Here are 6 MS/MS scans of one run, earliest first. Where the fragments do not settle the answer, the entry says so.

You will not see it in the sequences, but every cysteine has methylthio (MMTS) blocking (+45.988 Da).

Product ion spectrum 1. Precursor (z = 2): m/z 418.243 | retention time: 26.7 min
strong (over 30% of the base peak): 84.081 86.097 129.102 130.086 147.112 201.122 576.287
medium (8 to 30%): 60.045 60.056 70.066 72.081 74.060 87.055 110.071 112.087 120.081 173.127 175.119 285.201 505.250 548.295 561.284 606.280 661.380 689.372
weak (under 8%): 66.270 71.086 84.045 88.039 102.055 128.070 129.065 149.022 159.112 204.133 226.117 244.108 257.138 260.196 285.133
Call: no peptide assigned

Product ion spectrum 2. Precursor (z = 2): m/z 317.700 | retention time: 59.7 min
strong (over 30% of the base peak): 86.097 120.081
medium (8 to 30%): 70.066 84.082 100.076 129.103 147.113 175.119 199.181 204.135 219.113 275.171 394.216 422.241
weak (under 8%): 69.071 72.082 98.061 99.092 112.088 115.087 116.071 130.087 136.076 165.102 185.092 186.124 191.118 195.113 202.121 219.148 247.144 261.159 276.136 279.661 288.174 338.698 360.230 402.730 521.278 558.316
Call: unknown

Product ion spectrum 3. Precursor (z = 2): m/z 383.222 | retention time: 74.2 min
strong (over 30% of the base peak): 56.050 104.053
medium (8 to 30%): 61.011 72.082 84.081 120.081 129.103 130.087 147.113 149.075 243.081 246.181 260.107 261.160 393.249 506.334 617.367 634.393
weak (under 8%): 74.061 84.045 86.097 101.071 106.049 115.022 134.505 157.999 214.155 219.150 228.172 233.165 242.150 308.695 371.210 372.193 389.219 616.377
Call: no confident match

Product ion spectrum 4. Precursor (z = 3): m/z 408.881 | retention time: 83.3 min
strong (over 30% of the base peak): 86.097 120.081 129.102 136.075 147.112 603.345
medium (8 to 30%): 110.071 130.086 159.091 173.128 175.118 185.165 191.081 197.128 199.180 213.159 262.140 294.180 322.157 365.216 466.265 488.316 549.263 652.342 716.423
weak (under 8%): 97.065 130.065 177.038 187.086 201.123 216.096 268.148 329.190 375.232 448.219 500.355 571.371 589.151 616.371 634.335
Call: GKETFITWDK
Assignment confidence: 75%
Peak identities: 147.11 is y1, 262.14 is y2, 448.22 is y3, 549.26 is y4, 129.10 is y1-H2O, 130.09 is y1-NH3, 216.10 is y3-NH3²⁺, 86.10 is imm(L/I), 120.08 is imm(F), 159.09 is imm(W)

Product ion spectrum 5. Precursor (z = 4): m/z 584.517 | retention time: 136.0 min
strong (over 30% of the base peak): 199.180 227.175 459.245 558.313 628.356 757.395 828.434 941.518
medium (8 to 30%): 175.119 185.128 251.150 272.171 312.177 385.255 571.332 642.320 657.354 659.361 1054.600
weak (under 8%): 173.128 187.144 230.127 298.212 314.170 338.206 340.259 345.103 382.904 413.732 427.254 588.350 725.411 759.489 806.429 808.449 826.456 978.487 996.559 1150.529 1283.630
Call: no reliable match
Seems to contain ions of: ILIAEGWIPR, charge 2, m/z 584.34; its peaks: 175.12 is y1, 227.18 is b2, 272.17 is y2, 340.26 is b3, 385.26 is y3, 571.33 is y4, 628.36 is y5, 757.40 is y6, 828.43 is y7, 941.52 is y8, 1054.60 is y9

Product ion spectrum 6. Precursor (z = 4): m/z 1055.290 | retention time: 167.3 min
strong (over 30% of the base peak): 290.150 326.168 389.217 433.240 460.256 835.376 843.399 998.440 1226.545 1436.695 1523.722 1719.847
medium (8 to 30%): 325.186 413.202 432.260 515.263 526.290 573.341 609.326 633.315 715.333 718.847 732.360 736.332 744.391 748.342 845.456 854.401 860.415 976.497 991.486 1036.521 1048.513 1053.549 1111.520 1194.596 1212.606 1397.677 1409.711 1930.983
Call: unidentified

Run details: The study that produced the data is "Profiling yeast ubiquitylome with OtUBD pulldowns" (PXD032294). The sample under study is from Saccharomyces cerevisiae. Conditions of this sample: material: whole cell lysate, affinity pulldown eluate; medium: YPD; time: mid-exponential phase. Protein digestion was performed with trypsin. MS used: Q Exactive.